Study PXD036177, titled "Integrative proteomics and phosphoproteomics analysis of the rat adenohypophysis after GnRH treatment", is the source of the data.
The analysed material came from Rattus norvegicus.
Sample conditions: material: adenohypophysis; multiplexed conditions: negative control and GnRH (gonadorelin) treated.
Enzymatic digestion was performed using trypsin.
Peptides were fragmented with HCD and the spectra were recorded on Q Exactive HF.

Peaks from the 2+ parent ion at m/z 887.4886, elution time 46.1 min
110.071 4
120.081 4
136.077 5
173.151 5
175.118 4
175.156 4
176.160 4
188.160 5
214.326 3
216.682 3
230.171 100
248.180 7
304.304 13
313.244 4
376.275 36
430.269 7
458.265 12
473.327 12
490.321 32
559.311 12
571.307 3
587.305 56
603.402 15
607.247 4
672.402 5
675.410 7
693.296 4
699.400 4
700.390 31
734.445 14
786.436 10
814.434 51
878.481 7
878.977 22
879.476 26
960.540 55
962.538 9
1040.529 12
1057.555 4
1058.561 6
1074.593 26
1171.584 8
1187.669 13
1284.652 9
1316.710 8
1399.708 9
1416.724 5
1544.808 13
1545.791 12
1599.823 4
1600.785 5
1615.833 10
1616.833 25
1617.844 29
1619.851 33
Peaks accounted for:
mz,ion
376.275,y1
490.321,y2
603.402,y3
734.445,y4
960.540,y6
1074.593,y7
1187.669,y8
1316.710,y9
458.265,b2
587.305,b3
700.390,b4
814.434,b5
1040.529,b7
1171.584,b8
1284.652,b9
1057.555,y7-NH3
430.269,a2
559.311,a3
786.436,a5
878.481,parent-H2O 2+
878.977,parent-NH3 2+
230.171,tag ion
879.476,parent-NH3 2+ iso1
Top hit: (tmt)-PMEINPEMLNK(tmt)
ID confidence: confident, 99%
Chemical formula: C72[13C]8H134N16[15N]2O22S2 | Monoisotopic mass: 1772.9571 Da | Precursor error: +3.1 ppm | Intensity explained: 68% | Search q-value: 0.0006 | Protein's organism: Rattus norvegicus | Neutral mass: 1772.963 Da | Residues whose order the peaks leave open: P1-M2, P6-E7